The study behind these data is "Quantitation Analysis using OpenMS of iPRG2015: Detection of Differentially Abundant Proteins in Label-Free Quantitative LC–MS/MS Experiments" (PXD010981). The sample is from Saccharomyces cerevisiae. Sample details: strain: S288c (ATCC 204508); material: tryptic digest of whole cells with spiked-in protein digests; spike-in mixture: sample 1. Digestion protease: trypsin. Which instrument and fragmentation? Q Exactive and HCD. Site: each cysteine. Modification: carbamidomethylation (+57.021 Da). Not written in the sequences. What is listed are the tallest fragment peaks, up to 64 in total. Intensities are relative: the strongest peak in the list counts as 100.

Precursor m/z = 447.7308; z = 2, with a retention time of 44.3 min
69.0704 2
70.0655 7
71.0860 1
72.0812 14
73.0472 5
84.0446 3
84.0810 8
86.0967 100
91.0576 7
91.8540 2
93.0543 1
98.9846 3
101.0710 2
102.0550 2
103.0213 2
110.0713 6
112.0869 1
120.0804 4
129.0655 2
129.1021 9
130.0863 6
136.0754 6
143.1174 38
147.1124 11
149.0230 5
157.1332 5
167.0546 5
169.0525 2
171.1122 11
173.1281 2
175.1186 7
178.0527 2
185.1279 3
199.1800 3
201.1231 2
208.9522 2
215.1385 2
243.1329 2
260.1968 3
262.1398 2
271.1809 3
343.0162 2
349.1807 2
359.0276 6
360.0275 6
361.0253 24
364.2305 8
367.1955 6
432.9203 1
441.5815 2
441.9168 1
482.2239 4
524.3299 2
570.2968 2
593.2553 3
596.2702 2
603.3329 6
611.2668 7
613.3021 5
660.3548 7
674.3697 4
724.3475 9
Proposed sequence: GLIEDGYK (prob. 0.99)
Theoretical neutral mass: 893.4494 Da
Intensity explained: 55%
Bonds covered: 5 of 7
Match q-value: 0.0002
Peak labels: 84.0446 = immonium E-H2O, 84.0810 = immonium K-NH3, 86.0967 = immonium L/I, 102.0550 = immonium E, 129.1021 = y1-H2O, 130.0863 = y1-NH3, 136.0754 = immonium Y, 143.1174 = a2, 147.1124 = y1, 171.1122 = b2, 215.1385 = int. IE-CO, 243.1329 = int. IE, 367.1955 = y3, 482.2239 = y4, 593.2553 = y5-H2O, 611.2668 = y5, 724.3475 = y6